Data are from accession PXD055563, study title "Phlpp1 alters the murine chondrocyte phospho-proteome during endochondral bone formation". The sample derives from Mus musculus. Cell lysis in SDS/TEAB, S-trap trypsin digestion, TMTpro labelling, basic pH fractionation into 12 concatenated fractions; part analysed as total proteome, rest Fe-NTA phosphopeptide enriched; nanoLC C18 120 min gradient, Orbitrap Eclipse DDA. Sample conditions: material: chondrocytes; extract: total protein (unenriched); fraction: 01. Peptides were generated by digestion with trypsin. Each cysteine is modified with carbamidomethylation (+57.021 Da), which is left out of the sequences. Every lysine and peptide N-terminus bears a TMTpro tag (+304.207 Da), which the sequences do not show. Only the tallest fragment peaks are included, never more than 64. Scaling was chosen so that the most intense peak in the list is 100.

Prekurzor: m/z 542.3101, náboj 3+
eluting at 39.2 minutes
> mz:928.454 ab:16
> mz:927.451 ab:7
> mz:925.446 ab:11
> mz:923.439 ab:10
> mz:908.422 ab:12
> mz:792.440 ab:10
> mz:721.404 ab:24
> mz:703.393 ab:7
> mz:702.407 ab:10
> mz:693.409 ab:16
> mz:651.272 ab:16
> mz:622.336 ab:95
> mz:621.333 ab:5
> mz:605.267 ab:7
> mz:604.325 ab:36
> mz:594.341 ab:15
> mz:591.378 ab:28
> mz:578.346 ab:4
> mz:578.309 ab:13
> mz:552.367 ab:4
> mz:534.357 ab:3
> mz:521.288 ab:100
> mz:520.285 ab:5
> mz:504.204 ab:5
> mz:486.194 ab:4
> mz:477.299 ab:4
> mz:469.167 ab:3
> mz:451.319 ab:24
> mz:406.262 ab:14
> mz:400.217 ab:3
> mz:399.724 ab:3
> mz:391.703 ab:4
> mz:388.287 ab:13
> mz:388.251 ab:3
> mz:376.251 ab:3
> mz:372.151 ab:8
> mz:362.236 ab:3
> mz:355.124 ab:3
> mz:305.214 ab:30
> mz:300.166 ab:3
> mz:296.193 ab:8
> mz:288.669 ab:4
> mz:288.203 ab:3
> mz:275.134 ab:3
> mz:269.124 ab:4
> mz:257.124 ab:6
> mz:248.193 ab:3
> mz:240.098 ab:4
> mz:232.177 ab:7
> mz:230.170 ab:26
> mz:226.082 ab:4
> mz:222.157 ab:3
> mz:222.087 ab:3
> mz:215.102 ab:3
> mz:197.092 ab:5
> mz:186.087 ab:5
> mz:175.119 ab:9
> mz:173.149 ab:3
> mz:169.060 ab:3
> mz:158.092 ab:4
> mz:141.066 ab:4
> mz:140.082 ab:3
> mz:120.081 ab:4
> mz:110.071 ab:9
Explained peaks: 451.319 = y1 | 534.357 = y2 | 591.378 = y3 | 296.193 = y3^2 | 406.262 = b1 | 521.288 = b2 | 622.336 = b3 | 721.404 = b4 | 792.440 = b5 | 702.407 = y4-NH3 | 604.325 = b3-H2O | 703.393 = b4-H2O | 594.341 = a3 | 693.409 = a4 | 141.066 = int. GT[Dehydrated] | 158.092 = int. AN-CO | 186.087 = int. AN | 269.124 = int. QGT[Dehydrated] | 305.214 = whole tag
Top hit: TDTVANQGT[Dehydrated]K
Confidence in the match: 70%